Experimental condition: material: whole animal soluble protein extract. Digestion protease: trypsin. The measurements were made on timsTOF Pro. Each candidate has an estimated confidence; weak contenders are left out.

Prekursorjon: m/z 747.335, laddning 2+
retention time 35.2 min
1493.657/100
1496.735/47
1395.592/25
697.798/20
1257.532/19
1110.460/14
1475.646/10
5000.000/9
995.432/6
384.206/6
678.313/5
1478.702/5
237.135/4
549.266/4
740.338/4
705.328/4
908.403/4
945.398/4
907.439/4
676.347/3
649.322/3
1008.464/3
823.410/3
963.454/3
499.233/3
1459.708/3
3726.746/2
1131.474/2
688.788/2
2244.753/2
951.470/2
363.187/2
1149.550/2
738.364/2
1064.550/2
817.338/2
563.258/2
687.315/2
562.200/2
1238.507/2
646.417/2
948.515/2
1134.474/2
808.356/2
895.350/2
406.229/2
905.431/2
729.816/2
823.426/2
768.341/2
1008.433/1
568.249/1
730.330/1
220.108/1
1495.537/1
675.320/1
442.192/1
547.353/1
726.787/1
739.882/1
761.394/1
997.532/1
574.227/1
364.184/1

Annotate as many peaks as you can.
1493.66 prec, 697.80 y11 2+, 1257.53 y10, 1110.46 y9, 995.43 y8, 384.21 b3, 678.31 y5, 237.14 b2, 549.27 y4, 908.40 y7, 945.40 b8, 499.23 b4, 1131.47 b9, 688.79 y11-H2O 2+, 363.19 y3, 687.32 b6, 568.25 b5-H2O

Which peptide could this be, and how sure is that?
* VHFDSTEEWTDK: 99%

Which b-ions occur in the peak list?
b2, b3, b4, b6, b8 and b9.

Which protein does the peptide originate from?
Peptidase metallopeptidase domain-containing protein (EDS130_LOCUS8327, A0A813XY91, Adineta ricciae), residues 506 to 517 (not unique: other genes encoding it, 2).

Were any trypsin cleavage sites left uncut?
It has none.

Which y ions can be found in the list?
y3, y4, y5, y7, y8, y9, y10 and y11.